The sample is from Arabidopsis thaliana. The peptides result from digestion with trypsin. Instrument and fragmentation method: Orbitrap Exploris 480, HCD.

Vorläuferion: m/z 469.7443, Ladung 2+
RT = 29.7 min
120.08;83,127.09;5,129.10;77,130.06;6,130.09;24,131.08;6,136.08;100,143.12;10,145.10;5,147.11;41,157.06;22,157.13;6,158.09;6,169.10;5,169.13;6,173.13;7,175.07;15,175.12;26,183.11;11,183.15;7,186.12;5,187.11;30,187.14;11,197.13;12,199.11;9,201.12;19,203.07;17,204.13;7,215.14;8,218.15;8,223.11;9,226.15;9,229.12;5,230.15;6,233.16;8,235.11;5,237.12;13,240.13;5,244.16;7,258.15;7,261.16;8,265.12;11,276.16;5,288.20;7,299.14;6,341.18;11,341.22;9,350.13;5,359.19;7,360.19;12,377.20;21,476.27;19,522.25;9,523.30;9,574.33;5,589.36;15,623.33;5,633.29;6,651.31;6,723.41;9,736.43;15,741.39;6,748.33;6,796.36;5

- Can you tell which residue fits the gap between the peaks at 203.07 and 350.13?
  The observed gap, 147.06, agrees with the residue mass of phenylalanine (F), 147.07.

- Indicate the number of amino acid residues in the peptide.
  Peptide length = 8 residues.

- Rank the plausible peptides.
  1. SDFLVTEK	99%

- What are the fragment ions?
  120.08 is imm. F, 129.10 is y1-H2O, 130.09 is y1-NH3, 147.11 is y1, 175.07 is a2, 203.07 is b2, 258.15 is y2-H2O, 276.16 is y2, 350.13 is b3, 359.19 is y3-H2O, 377.20 is y3, 476.27 is y4, 589.36 is y5, 736.43 is y6

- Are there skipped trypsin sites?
  Missed cleavages: none.

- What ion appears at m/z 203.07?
  m/z 203.07 is b2: the first 2 residues (SD), charge 1+.

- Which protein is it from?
  Serine/threonine-protein kinase STN8, chloroplastic (STN8, Q9LZV4), residues 131 to 138; it is shared, with other genes numbering 3.

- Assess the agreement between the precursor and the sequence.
  The m/z should be 469.7451 in theory, so the error is -1.7 ppm.